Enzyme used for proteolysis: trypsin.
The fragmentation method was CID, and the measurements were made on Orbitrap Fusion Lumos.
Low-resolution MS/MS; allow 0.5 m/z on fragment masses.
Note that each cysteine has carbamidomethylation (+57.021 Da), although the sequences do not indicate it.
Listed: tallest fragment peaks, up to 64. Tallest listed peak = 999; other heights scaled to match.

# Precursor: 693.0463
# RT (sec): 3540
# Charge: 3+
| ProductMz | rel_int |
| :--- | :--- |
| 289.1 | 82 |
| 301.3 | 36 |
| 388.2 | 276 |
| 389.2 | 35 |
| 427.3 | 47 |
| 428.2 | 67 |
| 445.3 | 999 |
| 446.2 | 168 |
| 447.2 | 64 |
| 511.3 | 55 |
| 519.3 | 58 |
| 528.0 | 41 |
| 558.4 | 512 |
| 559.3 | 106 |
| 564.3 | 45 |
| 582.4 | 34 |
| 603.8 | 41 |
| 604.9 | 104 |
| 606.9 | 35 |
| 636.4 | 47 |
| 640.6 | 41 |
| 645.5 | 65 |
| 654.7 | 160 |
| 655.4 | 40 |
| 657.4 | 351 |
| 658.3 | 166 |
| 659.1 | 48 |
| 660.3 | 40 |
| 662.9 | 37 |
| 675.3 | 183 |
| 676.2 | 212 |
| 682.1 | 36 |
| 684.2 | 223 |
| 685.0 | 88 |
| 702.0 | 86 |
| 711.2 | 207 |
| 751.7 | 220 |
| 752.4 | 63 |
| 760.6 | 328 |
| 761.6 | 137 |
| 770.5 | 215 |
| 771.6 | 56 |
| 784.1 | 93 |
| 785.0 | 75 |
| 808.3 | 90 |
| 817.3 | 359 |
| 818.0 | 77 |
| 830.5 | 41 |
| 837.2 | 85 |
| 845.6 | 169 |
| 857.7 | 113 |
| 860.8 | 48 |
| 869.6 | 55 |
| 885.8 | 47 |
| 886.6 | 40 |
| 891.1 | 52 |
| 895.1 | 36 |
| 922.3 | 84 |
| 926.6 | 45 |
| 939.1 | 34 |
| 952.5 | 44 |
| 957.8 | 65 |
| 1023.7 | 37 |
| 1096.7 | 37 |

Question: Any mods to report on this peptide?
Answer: No, none to report.

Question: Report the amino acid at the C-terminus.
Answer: Arginine, symbol R.

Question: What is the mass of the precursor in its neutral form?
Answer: 2076.117 Da; that is (m/z − 1.00728) times 3.

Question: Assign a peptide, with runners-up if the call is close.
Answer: {"VGHAGTLDPMATGVLVIGVNR": "secure, 99%"}

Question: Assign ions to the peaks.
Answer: 445.3: y4 | 558.4: y5 | 817.3: b17++ | 657.4: y6 | 760.6: b16++ | 388.2: y3 | 751.7: b16-H2O++ | 770.5: y7 | 711.2: b15++ | 845.6: b18++ | 446.2: y4 iso1 | 658.3: y6 iso1 | 559.3: y5 iso1 | 604.9: b13++ | 702.0: b15-H2O++ | 289.1: y2 | 428.2: y4-NH3 | 771.6: y7 iso1 | 869.6: y8 | 427.3: y4-H2O | 636.4: b7 | 926.6: y9 | 895.1: b19++ | 389.2: y3 iso1

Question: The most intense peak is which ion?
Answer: m/z 445.3 is assigned as y4, that is, the last 4 residues (GVNR), charge 1+.

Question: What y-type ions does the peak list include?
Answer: y2, y3, y4, y5, y6, y7, y8 and y9.

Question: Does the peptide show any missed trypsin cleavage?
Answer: No.